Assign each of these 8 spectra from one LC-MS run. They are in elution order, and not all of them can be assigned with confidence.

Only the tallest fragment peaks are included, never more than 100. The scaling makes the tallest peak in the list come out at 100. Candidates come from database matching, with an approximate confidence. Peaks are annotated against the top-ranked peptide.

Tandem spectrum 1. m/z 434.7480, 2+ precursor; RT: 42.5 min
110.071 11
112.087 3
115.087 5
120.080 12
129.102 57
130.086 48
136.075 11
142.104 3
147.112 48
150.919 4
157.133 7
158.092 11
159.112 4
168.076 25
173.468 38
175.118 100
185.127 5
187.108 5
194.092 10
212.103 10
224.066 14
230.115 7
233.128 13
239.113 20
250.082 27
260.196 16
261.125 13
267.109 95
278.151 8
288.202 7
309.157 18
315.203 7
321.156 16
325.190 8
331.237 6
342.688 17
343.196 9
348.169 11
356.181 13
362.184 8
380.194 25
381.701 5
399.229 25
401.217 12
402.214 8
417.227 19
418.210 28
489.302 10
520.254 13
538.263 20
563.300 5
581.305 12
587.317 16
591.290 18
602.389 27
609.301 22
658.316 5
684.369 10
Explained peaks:
110.071: imm(H)
129.102: y1-H2O+
130.086: y1-NH3+
147.112: y1+
239.113: a2+
260.196: y2+
267.109: b2+
343.196: internal LTQ
362.184: b3-H2O+
380.194: b3+
489.302: y4+
581.305: a5+
591.290: b5-H2O+
602.389: y5+
609.301: b5+
Potential peptides:
- (+27.99)-HTLTQIK - 75%
- HT(+27.99)LTQIK - 10%

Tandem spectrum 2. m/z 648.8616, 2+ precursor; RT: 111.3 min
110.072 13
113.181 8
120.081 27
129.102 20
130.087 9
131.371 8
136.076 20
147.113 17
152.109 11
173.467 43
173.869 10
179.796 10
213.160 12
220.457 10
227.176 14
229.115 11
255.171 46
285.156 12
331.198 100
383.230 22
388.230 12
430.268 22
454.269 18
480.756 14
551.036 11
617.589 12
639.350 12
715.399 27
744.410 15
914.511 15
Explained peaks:
129.102: y1-H2O+
130.087: y1-NH3+
147.113: y1+
227.176: a2+
255.171: b2+
285.156: internal QGV
331.198: y3+
383.230: b3+
430.268: y4+
454.269: b4+
639.350: b6+
715.399: y7+
Potential peptides:
- (+27.99)-LLQAQGVEVPSK - 90%
PTMs: formylation on the N-terminus
Backbone bonds with an ion: 8 of 11
Residues whose order the peaks leave open: L1-L2, V7-E8, P10-S11

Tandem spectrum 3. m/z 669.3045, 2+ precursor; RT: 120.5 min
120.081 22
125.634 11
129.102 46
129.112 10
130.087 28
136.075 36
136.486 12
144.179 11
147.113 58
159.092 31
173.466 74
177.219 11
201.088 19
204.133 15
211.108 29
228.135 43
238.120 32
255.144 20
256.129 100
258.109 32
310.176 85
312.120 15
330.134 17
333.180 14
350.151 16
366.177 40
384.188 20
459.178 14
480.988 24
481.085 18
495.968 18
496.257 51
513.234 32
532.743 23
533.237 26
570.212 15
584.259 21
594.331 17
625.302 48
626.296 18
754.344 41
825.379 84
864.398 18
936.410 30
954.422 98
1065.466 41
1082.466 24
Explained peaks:
129.102: y1-H2O+
130.087: y1-NH3+
136.075: imm(Y)
147.113: y1+
159.092: imm(W)
201.088: internal EA
228.135: a2+
238.120: b2-H2O+
256.129: b2+
258.109: internal QE
310.176: y2+
350.151: internal WY
366.177: b3-H2O+
384.188: b3+
496.257: y3+
513.234: b4+
532.743: y8-H2O++
533.237: y8-NH3++
625.302: y4+
754.344: y5+
825.379: y6+
936.410: y7-H2O+
954.422: y7+
1065.466: y8-NH3+
1082.466: y8+
Potential peptides:
- (+27.99)-NLQEAEEWYK - 90%
PTMs: formylation on the N-terminus
Backbone bonds with an ion: 8 of 9
Residues whose order the peaks leave open: N1-L2

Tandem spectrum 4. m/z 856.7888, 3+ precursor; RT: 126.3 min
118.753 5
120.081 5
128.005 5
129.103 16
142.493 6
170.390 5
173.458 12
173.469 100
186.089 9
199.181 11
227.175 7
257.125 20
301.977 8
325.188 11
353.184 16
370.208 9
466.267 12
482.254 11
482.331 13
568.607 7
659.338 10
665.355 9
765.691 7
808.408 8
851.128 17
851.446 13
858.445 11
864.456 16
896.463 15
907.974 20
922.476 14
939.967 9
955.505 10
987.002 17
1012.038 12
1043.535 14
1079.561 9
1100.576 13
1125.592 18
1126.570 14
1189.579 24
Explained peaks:
186.089: b2+
257.125: b3+
353.184: b4-NH3+
370.208: b4+
466.267: b5-NH3+
659.338: y11++
851.128: precursor-NH3+++
858.445: y15++
896.463: b16-H2O++
922.476: y16++
987.002: y17++
1043.535: y18++
1189.579: y10+
Potential peptides:
- QGALLLEQDGIIKPWM(+15.99)GGEIS(+27.99)LR - 30%

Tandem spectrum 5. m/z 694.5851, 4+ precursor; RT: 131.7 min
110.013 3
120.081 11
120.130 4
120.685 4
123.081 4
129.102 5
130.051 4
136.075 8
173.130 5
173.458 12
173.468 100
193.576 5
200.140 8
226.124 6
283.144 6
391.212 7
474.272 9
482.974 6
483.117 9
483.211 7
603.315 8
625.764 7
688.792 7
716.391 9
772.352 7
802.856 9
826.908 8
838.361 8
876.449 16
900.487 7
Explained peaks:
129.102: y1-H2O+
136.075: b2++
200.140: y2-H2O+
474.272: y6+
603.315: y7+
688.792: b12++
716.391: y8+
802.856: b14++
838.361: b15++
Potential peptides:
- (+27.99)-NKSEDSTKDDIDLDALAAEIEGAGAAK - 20%
- NKSEDS(+27.99)TKDDIDLDALAAEIEGAGAAK - 5%
- NKS(+27.99)EDSTKDDIDLDALAAEIEGAGAAK - 5%

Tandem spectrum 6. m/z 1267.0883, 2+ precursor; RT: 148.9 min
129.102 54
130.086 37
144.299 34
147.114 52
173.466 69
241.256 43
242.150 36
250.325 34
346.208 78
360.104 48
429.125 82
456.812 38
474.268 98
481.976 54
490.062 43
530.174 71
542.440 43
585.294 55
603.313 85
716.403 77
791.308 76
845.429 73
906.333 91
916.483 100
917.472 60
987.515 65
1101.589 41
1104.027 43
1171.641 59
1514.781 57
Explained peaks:
129.102: y1-H2O+
130.086: y1-NH3+
147.114: y1+
346.208: y4+
360.104: b3+
429.125: b4-H2O+
474.268: y6+
530.174: b5-H2O+
585.294: y7-H2O+
603.313: y7+
716.403: y8+
791.308: b7+
845.429: y9+
906.333: b8+
916.483: y10+
987.515: y11+
1171.641: y13+
1514.781: y16+
Potential peptides:
- (+27.99)-SEDSTKDDIDLDALAAEIEGAGAAK - 90%
PTMs: formylation on the N-terminus
Backbone bonds with an ion: 13 of 24
Residues whose order the peaks leave open: S1-D3, S4-D7, D10-D12, A13-L14, G20-A21, G22-A24

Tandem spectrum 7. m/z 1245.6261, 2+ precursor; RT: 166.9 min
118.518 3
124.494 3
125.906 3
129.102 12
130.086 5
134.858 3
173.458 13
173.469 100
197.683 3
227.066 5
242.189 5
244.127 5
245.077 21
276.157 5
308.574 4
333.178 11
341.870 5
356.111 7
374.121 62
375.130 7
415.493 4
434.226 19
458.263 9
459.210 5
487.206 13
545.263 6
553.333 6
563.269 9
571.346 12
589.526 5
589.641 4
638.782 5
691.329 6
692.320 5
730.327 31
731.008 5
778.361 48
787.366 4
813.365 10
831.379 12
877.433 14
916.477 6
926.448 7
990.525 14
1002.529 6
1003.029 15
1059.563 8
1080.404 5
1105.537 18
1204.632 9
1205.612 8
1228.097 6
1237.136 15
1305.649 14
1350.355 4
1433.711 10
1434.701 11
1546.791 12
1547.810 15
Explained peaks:
129.102: y1-H2O+
130.086: y1-NH3+
227.066: b2-H2O+
242.189: internal IK
245.077: b2+
276.157: y2+
333.178: y3+
356.111: b3-H2O+
374.121: b3+
434.226: y4+
458.263: internal IKDT
459.210: a4+
487.206: b4+
545.263: y5-H2O+
563.269: y5+
691.329: y6+
730.327: b6+
778.361: y7+
813.365: b7-H2O+
831.379: b7+
877.433: y8+
926.448: b8-H2O+
1002.529: y18++
1105.537: y10+
1305.649: y12+
1433.711: y13+
1546.791: y14+
Potential peptides:
- (+27.99)-SEEIKDTILQTVDLVSQETGEK - 85%
PTMs: formylation on the N-terminus
Backbone bonds with an ion: 16 of 21
Residues whose order the peaks leave open: S1-E2, K5-D6, T11-V12, D13-L14, E21-K22

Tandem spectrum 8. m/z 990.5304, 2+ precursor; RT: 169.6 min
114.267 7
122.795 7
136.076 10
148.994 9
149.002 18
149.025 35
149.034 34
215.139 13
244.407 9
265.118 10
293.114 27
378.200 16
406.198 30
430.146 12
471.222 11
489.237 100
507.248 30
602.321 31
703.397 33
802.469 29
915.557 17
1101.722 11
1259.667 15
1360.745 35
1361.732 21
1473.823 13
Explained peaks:
136.076: imm(Y)
215.139: internal LT
265.118: a2+
293.114: b2+
378.200: a3+
406.198: b3+
489.237: b4-H2O+
507.248: b4+
602.321: b5-H2O+
703.397: y6+
802.469: y7+
915.557: y8+
1360.745: y12+
1473.823: y13+
Potential peptides:
- (+27.99)-TYLTITDTQLVNSLLEK - 80%

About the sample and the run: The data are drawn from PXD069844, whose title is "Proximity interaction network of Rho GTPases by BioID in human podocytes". Source organism: Homo sapiens. Sample conditions: material: immortalized podocytes, streptavidin pulldown. Digestion of the proteins employed trypsin. The instrument in this experiment was Orbitrap Fusion.